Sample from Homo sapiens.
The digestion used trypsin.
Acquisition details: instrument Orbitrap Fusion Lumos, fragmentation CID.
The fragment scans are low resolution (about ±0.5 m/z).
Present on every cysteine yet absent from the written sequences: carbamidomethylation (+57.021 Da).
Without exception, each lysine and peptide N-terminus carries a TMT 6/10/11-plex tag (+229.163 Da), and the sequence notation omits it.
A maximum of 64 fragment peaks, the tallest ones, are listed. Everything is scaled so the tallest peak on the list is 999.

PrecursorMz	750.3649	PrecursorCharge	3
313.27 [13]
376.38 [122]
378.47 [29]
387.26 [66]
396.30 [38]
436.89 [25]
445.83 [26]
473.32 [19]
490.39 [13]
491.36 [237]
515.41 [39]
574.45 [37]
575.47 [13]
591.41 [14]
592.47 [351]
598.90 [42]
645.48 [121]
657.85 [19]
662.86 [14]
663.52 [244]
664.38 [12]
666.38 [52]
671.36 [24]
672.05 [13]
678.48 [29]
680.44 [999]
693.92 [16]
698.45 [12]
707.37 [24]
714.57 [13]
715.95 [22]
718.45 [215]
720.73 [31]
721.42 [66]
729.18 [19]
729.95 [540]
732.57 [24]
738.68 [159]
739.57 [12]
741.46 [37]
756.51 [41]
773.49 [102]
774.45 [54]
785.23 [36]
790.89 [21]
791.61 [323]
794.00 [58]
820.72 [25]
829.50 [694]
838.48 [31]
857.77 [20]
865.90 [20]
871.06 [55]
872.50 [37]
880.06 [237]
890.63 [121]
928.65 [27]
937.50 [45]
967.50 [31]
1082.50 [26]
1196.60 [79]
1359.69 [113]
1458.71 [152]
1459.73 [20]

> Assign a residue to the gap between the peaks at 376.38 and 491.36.
gap=114.98; residue=aspartate (D); residue mass=115.03

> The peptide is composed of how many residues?
Length: 15 residues.

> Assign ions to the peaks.
680.44 [b9++], 829.50 [b12++], 729.95 [b10++], 592.47 [y3], 791.61 [y5], 663.52 [y4], 491.36 [y2], 880.06 [b13++], 1458.71 [b10], 376.38 [y1], 645.48 [y4-H2O], 890.63 [y6], 1359.69 [b9], 773.49 [y5-H2O], 1196.60 [b8], 794.00 [b11++], 871.06 [b13-H2O++], 774.45 [y5-H2O isotope], 937.50 [b14++], 598.90 [b8++], 515.41 [b3], 396.30 [y5++], 574.45 [y3-H2O], 838.48 [b5], 967.50 [b6], 678.48 [b4], 928.65 [b14-H2O++], 1082.50 [b7], 445.83 [y6++], 671.36 [b9-H2O++], 1459.73 [b10 isotope], 575.47 [y3-H2O isotope], 664.38 [y4 isotope]

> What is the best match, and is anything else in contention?
VADYCEDNYVQATDK - 99%